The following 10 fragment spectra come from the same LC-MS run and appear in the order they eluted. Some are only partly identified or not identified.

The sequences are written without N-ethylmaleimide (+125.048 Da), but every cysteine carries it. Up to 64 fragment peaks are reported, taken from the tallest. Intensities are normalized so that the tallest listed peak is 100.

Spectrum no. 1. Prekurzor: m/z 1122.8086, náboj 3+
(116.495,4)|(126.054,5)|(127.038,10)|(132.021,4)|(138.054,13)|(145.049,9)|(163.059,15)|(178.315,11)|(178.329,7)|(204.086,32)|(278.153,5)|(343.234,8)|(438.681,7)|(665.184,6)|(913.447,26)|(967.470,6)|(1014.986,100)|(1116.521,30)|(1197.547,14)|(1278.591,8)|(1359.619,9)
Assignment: no peptide assigned

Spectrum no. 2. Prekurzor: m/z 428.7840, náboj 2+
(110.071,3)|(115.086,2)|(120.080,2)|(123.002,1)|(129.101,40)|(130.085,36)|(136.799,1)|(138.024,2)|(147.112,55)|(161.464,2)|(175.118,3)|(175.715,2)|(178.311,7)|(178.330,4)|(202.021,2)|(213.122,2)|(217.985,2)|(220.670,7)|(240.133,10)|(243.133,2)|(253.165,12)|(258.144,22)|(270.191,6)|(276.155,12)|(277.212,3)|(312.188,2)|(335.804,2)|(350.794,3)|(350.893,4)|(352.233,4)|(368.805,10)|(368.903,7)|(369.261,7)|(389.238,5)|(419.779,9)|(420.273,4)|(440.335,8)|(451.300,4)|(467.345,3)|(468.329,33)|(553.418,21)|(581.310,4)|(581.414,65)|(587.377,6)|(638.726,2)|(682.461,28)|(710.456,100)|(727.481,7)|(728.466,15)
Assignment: LRVVLEK - favoured, 80%
Peak annotations:
y1 147.112
y2 276.155
y3 389.238
y5 587.377
b2 270.191
b3 369.261
b4 468.329
b5 581.414
b6 710.456
y1-18 129.101
y1-17 130.085
y2-18 258.144
b2-17 253.165
b3-17 352.233
b4-17 451.300
a4 440.335
a5 553.418
a6 682.461
precursor-18^2 419.779
precursor-17^2 420.273
LE internal 243.133

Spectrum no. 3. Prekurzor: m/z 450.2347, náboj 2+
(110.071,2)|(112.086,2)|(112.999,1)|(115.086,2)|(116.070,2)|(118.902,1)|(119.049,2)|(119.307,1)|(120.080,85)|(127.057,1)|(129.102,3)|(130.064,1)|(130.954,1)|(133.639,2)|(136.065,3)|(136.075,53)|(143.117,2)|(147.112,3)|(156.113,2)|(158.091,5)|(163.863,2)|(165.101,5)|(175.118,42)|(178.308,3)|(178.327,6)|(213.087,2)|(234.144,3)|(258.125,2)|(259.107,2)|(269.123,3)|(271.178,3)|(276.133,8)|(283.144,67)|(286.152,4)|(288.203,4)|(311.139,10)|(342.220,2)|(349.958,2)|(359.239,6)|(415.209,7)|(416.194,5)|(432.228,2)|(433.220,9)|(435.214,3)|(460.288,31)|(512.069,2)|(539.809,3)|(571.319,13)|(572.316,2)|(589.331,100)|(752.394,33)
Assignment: FYETAIR - probable, 95%
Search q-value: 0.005
Peak annotations:
y1 175.118
y2 288.203
y3 359.239
y4 460.288
y5 589.331
y6 752.394
b2 311.139
y1-17 158.091
y2-17 271.178
y5-18 571.319
a2 283.144
imm(R-17) 112.086
imm(F) 120.080
imm(Y) 136.075

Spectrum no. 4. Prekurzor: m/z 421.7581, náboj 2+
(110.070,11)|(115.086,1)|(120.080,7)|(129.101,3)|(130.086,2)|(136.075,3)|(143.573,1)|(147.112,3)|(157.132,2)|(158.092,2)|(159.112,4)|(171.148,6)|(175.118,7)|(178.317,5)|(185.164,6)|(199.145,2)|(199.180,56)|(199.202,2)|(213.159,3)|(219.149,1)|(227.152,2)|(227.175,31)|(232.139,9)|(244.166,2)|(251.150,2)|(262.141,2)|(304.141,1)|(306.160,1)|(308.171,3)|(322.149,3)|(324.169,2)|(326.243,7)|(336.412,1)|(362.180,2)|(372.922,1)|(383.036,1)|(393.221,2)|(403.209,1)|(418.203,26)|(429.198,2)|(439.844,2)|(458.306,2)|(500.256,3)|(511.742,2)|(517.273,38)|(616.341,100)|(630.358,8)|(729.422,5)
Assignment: LIVVGEGR - probable, 95%
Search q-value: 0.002
Peak annotations:
y1 175.118
y2 232.139
y4 418.203
y5 517.273
y6 616.341
y7 729.422
b2 227.175
b3 326.243
y1-17 158.092
a2 199.180
VV-28 internal 171.148
IV-28 internal 185.164
VV internal 199.145
IV internal 213.159

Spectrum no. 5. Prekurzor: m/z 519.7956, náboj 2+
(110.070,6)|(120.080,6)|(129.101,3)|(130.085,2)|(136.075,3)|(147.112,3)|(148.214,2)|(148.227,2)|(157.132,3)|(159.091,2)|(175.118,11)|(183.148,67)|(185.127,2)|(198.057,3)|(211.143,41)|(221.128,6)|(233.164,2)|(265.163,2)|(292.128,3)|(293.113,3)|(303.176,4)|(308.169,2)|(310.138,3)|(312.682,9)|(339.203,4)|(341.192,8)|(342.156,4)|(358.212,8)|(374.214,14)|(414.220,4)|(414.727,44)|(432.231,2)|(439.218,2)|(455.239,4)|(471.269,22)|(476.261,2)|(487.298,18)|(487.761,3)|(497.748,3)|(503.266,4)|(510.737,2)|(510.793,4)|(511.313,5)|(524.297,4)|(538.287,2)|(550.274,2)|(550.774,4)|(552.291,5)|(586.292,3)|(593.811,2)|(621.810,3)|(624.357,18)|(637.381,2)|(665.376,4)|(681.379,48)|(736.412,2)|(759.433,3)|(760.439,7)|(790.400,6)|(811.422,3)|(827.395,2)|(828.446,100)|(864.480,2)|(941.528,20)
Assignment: unassigned

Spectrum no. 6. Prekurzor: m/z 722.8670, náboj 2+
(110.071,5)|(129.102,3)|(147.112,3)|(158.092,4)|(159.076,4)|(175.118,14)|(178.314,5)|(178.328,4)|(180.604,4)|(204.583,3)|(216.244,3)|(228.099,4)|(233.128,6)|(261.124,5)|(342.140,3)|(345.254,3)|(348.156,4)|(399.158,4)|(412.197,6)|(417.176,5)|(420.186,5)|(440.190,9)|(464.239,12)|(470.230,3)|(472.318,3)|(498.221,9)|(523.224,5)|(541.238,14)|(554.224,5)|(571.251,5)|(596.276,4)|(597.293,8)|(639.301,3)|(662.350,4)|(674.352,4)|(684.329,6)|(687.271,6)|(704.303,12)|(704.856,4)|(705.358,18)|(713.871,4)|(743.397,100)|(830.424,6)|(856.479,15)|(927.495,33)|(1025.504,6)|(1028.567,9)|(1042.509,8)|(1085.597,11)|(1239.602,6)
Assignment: ASSNGTAIPGEDVVK - secure, 98%
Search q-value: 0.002
Peak annotations:
y1 147.112
y3 345.254
y7 743.397
y8 856.479
y10 1028.567
y11 1085.597
b2 159.076
b5 417.176
y1-18 129.102
b3-18 228.099
b4-18 342.140
b5-18 399.158
b7-18 571.251
b8-18 684.329
precursor-18^2 713.871
PGEDV internal 498.221
PGEDVV internal 597.293

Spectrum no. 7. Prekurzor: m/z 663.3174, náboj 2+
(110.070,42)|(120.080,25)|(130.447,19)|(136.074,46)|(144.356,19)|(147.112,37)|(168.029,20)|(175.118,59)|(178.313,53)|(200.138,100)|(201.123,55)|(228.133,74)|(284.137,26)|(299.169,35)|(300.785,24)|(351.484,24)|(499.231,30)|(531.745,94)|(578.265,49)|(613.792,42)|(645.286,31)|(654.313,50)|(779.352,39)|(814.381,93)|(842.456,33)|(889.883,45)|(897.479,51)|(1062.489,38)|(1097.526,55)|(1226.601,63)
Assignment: unassigned

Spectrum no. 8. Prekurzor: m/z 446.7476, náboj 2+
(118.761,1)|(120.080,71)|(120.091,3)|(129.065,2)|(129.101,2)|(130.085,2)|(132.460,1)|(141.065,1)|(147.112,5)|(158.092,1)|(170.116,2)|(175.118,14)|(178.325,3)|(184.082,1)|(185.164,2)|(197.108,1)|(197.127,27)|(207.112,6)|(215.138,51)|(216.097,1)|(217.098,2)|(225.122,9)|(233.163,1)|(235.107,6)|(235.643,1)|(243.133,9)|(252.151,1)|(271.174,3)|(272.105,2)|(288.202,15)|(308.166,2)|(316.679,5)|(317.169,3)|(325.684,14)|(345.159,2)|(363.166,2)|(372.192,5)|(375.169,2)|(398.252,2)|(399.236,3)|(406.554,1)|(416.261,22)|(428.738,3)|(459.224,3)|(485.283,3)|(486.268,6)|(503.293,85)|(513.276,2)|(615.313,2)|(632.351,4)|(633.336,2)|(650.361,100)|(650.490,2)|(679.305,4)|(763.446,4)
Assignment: ELFSQIR - secure, 98%
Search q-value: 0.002
Peak annotations:
y1 175.118
y2 288.202
y3 416.261
y4 503.293
y4^2 252.151
y5 650.361
y5^2 325.684
y6 763.446
b2 243.133
y1-17 158.092
y2-17 271.174
y3-18 398.252
y3-17 399.236
y4-18 485.283
y4-17 486.268
y5-18 632.351
y5-17 633.336
y5-18^2 316.679
y5-17^2 317.169
b2-18 225.122
b3-18 372.192
b4-18 459.224
a2 215.138
FS-28 internal 207.112
SQ internal 216.097
FS-18 internal 217.098
FS internal 235.107
FSQ internal 363.166
imm(F) 120.080

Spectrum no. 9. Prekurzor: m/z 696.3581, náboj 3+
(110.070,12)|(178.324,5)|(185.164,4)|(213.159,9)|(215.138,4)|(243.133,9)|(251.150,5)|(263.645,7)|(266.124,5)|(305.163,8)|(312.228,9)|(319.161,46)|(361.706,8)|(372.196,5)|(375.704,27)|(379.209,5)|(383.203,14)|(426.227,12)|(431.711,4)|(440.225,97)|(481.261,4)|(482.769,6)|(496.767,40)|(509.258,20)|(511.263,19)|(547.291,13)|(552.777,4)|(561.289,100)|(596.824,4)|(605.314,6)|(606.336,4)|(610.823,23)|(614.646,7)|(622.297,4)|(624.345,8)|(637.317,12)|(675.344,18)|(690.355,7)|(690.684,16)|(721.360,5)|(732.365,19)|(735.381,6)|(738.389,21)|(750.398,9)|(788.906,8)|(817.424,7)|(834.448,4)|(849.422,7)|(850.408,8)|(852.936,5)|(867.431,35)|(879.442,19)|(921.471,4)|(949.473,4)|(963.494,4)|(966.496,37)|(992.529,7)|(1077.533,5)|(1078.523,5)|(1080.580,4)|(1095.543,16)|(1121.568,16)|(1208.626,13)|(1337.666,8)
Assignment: not identified

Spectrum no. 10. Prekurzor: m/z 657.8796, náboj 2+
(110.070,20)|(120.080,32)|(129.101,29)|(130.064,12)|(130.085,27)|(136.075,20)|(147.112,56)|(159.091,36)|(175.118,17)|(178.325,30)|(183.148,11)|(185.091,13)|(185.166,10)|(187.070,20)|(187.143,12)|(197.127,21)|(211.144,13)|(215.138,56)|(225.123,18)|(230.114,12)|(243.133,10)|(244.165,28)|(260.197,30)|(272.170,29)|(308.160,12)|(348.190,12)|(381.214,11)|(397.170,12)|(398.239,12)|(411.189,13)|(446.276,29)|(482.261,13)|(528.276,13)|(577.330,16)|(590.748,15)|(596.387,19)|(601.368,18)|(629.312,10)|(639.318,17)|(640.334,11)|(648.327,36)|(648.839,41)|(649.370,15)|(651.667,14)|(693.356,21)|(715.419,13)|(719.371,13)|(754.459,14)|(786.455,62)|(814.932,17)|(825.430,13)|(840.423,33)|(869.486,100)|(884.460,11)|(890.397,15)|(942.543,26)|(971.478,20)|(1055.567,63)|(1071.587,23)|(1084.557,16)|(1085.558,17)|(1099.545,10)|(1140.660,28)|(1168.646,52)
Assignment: NRLLVGTDWLK - favoured, 75%
Peak annotations:
y1 147.112
y2 260.197
y3 446.276
y6 719.371
b5 596.387
b7 754.459
b8 869.486
b9 1055.567
b10 1168.646
y1-18 129.101
y1-17 130.085
precursor-17^2 649.370
imm(W) 159.091

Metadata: The study's record names Yarrowia lipolytica and Rhodotorula toruloides. Recorded for this sample: strain: IFO0880; material: cells; method: label-free data-dependent acquisition, Orbitrap Fusion Lumos. The sample was digested using trypsin. Which fragmentation method? HCD.